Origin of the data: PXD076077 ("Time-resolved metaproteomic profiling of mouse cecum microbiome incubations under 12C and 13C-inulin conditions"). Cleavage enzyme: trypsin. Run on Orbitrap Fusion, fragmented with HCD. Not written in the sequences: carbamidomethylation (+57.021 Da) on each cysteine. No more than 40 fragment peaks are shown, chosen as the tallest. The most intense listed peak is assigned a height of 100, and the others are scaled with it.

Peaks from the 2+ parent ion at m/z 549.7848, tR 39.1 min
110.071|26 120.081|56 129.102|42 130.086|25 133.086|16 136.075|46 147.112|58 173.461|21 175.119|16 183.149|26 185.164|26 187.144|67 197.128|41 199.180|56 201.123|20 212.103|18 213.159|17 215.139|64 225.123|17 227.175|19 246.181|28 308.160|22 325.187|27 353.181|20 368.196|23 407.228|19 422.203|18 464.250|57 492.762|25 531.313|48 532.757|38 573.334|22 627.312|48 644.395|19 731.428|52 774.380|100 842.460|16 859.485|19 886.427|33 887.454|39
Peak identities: immonium F = 120.081 | y1-H2O = 129.102 | y1-NH3 = 130.086 | immonium Y = 136.075 | y1 = 147.112 | b2 = 212.103 | b3-NH3 = 308.160 | b3 = 325.187 | y3 = 407.228 | y4 = 464.250 | y8^2 = 492.762 | y5 = 627.312 | y6 = 774.380
Proposed peptides: {"NPLFYGPYK": "99%"}
PTMs: none
Matched intensity: 40%
Bond coverage: 7 of 8
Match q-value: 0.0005